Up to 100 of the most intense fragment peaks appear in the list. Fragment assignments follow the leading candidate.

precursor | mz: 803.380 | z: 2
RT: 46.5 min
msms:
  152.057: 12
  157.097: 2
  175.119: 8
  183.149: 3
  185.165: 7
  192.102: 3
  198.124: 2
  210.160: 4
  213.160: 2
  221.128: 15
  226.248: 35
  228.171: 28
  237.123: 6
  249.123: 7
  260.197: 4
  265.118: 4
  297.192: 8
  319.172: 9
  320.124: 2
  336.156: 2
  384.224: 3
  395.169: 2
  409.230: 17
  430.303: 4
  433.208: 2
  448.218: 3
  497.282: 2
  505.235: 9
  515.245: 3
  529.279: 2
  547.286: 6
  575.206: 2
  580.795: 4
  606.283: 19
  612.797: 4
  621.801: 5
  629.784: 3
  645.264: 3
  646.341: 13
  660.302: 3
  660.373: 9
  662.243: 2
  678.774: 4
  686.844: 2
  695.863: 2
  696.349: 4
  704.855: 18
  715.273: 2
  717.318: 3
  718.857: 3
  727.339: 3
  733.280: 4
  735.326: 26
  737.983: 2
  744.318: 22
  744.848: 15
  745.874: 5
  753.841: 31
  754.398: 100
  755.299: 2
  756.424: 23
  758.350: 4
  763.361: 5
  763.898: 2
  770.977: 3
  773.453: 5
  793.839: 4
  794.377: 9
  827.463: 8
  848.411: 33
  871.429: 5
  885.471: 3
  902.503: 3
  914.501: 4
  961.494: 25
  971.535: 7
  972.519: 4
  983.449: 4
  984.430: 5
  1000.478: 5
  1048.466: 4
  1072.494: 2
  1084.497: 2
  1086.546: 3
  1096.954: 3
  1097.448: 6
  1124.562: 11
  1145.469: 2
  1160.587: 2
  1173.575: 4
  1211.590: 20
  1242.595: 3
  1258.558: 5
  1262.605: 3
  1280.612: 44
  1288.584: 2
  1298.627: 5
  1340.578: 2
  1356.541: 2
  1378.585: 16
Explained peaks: 175.119 (y_1+ +R), 319.172 (y_3+ +GS), 448.218 (y_4+ +E), 505.235 (y_5+ +G), 606.283 (y_6+ +T), 735.326 (y_7+ +E), 848.411 (y_8+ +L), 961.494 (y_9+ +L), 1124.562 (y_10+ +Y), 1211.590 (y_11+ +S), 1378.585 (y_12+ +S[Phospho]), 753.841 (y_13++ +K), 228.171 (b_2+ +VK), 395.169 (b_3+ +S[Phospho]), 645.264 (b_5+ +SY), 758.350 (b_6+ +L), 871.429 (b_7+ +L), 1000.478 (b_8+ +E), 717.318 (y_7-H2O+), 1280.612 (y_12-H3PO4+), 704.855 (y_13-H3PO4++), 210.160 (b_2-H2O+), 297.192 (b_3-H3PO4+), 384.224 (b_4-H3PO4+), 547.286 (b_5-H3PO4+), 660.373 (b_6-H3PO4+), 773.453 (b_7-H3PO4+), 902.503 (b_8-H3PO4+), 983.449 (b_8-NH3+), 1084.497 (b_9-NH3+), 754.398 (prec-H3PO4++), 794.377 (prec-H2O++)
Ranking:
1. VKS[Phospho]SYLLETGEGSR - confident, 99%
Formula: C65H109N18O27P
Monoisotopic mass: 1604.7447 Da
Backbone bonds with an ion: 12 of 13
Precursor neutral mass: 1604.745 Da
Order not shown by the fragments: G12-S13

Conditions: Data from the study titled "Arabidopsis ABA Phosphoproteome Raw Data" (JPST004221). Sample organism: Arabidopsis thaliana. Sample details: strain: Col-0; genotype: wild type; material: root; treatment: abscisic acid (ABA); dose: 50 µM; time: 0 min; extract: phosphopeptide enrichment (HAMMOC). The peptides result from digestion with trypsin. Spectra from Q Exactive, fragmentation method HCD.